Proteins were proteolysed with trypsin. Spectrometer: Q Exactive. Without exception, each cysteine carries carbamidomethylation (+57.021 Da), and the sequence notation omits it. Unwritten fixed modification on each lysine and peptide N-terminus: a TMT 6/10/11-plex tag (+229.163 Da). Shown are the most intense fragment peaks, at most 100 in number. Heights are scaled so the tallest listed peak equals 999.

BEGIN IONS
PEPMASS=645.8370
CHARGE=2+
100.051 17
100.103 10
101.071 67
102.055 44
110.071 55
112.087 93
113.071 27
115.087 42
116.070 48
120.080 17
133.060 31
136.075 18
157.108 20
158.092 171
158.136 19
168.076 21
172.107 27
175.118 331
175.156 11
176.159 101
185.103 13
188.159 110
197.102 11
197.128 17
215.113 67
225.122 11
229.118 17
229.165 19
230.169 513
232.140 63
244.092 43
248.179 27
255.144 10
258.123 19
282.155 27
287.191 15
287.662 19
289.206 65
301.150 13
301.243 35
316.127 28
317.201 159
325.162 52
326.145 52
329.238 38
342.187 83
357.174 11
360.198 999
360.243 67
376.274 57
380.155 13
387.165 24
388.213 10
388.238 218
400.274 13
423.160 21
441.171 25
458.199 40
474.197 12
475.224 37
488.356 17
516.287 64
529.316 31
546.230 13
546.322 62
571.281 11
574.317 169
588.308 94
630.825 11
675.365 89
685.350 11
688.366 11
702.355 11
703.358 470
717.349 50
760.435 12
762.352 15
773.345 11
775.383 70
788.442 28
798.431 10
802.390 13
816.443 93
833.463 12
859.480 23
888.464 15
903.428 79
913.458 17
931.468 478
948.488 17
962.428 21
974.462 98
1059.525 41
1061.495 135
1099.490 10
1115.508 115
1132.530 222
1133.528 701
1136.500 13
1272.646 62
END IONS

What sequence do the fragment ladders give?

The 2+ precursor ion, m/z 645.8370, has neutral mass 1289.659 Da.

y ions read from the C-terminal end; the starting point is water plus a proton (19.018):
y1 175.118: +156.100 = R
y2 232.140: +57.022 = G
y3 360.198: +128.058 = Q
y4 475.224: +115.026 = D
y5 588.308: +113.084 = L/I
y6 717.349: +129.041 = E
y7 903.428: +186.079 = W
y8 974.462: +71.034 = A
Delta mass, final y ion to intact peptide (MH+): 316.20 = S with the terminal +229.16

b series read N-terminus first; origin at a proton (1.007):
b1 317.201: +316.194 = S with the terminal +229.16
b2 388.238: +71.037 = A
b3 574.317: +186.079 = W
b4 703.358: +129.041 = E
b5 816.443: +113.085 = L/I
b6 931.468: +115.025 = D
b7 1059.525: +128.057 = Q
How far from the last b ion to MH+ minus water? 213.13 = maybe G + R, or N + V; order not shown

Match = SAWEIDQGR, mass (calc.) = 1289.657 Da. The masses do not tell L from I, so that choice is not read from the ladders.

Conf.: 99%
Peak annotations:
175.118	y1
232.140	y2
360.198	y3
475.224	y4
588.308	y5
717.349	y6
903.428	y7
974.462	y8
317.201	b1
388.238	b2
574.317	b3
703.358	b4
816.443	b5
931.468	b6
1059.525	b7
157.108	y1-H2O
158.092	y1-NH3
215.113	y2-NH3
342.187	y3-H2O
458.199	y4-NH3
571.281	y5-NH3
685.350	b4-H2O
798.431	b5-H2O
913.458	b6-H2O
289.206	a1
360.243	a2
546.322	a3
675.365	a4
788.442	a5
229.118	int ID
244.092	int DQ
258.123	int AW
316.127	int WE
357.174	int IDQ
387.165	int AWE
101.071	Q immonium
102.055	E immonium
112.087	R-NH3 immonium
230.169	intact tag